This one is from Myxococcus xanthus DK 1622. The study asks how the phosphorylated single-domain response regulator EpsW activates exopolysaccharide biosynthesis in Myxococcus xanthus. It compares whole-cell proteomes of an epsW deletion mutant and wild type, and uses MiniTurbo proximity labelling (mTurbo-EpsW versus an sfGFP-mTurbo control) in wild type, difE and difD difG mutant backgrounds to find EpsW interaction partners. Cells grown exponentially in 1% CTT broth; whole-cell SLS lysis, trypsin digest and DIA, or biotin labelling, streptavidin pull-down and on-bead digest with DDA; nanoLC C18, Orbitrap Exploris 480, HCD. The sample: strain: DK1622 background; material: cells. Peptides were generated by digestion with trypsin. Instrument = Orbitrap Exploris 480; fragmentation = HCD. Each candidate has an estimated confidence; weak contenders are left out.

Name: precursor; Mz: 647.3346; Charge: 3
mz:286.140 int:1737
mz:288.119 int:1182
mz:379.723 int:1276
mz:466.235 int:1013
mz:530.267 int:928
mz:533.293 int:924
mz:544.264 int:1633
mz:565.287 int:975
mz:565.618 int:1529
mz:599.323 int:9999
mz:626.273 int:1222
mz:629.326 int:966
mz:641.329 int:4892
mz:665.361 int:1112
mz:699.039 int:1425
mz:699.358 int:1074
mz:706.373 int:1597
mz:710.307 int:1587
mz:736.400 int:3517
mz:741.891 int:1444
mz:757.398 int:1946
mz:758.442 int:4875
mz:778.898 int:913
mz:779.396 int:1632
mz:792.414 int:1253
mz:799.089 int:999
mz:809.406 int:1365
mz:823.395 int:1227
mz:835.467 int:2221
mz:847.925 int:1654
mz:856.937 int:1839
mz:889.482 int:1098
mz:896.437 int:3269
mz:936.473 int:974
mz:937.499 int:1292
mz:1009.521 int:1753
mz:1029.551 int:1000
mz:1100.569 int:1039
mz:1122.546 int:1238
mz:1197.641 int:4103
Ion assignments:
665.361,y5
736.400,y6
835.467,y7
1029.551,y9
1197.641,y11
599.323,y11 2+
706.373,y13 2+
741.891,y14 2+
792.414,y15 2+
856.937,y16 2+
847.925,y16-H2O 2+
544.264,b11-H2O 2+
641.329,precursor-H2O 3+
286.140,int ADV
288.119,int TAD
What it could be: {"QVETADVPAGHVAYEVVR": "99%"}
Theoretical neutral mass: 1938.9799 Da | Error: +1.0 ppm | Intensity explained: 52% | Measured neutral mass: 1938.982 Da | Specificity: one end was not made by the enzyme | Order taken from the database: Q1-V2, D6-V7, P8-A9, G10-H11, Y14-R18